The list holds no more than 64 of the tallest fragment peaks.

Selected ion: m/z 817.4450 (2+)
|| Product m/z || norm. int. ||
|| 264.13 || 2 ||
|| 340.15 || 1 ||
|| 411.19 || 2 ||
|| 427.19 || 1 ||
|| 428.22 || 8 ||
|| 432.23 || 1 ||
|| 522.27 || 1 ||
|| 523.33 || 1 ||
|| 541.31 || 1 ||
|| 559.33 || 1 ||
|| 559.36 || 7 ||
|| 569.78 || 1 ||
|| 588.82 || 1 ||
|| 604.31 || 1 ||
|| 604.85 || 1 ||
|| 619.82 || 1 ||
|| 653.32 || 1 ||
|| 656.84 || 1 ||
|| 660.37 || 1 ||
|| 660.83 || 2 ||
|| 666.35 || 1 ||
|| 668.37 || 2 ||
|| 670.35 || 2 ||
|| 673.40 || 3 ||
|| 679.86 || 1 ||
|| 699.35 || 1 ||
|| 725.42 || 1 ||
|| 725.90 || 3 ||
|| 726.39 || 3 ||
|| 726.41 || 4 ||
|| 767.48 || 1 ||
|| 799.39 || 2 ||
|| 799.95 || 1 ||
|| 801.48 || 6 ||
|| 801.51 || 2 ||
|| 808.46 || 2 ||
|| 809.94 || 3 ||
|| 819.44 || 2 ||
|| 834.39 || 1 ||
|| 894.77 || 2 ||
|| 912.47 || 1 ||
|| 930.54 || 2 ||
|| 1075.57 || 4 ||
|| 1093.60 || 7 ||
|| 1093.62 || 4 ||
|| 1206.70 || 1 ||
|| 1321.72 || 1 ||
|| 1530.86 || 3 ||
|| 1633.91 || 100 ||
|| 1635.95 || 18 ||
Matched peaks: 559.36 = y5; 673.40 = y6; 801.48 = y7; 930.54 = y8; 1093.60 = y9; 1206.70 = y10; 668.37 = y11^2+; 428.22 = b4; 541.31 = b5; 1075.57 = b9; 411.19 = b4-NH3; 808.46 = p-H2O^2+; 1633.91 = p
Best match: AINEIYEKNPTTIK
Reliability: secure
Chemical formula: C73H120N18O24
Calculated mass: 1632.8723 Da
Precursor error: +1.9 ppm
Share of listed intensity explained: 65%
Bonds covered: 7 of 13
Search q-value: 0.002
Measured neutral mass: 1632.875 Da

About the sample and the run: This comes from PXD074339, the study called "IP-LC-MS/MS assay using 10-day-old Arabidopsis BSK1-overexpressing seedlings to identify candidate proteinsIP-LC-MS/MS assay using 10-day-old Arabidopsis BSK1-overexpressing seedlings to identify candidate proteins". The sample analysed here came from Arabidopsis thaliana. Cleavage enzyme: trypsin. Precursors were fragmented using CID; instrument: timsTOF Pro.